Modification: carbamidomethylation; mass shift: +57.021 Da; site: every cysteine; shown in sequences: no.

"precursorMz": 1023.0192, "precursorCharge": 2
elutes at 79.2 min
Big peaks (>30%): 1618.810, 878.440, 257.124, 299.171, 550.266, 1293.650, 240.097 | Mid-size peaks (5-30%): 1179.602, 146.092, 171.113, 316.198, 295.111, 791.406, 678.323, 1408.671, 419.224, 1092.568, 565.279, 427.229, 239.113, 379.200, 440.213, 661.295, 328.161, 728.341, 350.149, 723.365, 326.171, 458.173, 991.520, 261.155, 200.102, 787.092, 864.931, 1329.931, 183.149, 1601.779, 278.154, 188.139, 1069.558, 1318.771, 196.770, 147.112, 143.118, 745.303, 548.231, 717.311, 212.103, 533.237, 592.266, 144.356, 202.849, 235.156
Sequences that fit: {"VAQQPLDNSTISLQMGTNK": "almost certain"}
Modified residues: none | Elemental formula: C85H145N25O31S | Calculated monoisotopic mass: 2044.0259 Da | Cleavages seen: 15 of 18 | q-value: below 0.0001
Annotation: a2+ 143.118; y1+ 147.112; b2+ 171.113; AQ internal 200.102; QQ internal 257.124; y2+ 261.155; b3+ 299.171; PLD internal 326.171; AQQ internal 328.161; y4+ 419.224; b4+ 427.229; PLDN internal 440.213; y5-NH3+ 533.237; y5+ 550.266; y6-NH3+ 661.295; y6+ 678.323; y7+ 791.406; y16-H2O++ 864.931; y8+ 878.440; y9+ 991.520; y10+ 1092.568; y11+ 1179.602; y12+ 1293.650; y13+ 1408.671; y15-NH3+ 1601.779; y15+ 1618.810

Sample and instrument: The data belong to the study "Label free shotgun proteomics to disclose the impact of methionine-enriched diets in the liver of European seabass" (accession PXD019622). Sample from Dicentrarchus labrax. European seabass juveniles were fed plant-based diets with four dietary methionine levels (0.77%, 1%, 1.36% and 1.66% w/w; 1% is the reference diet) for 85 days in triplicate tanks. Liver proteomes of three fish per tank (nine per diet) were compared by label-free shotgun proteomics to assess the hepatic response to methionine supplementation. Proteins were cut into peptides with trypsin. Tandem mass spectra were obtained on Q Exactive.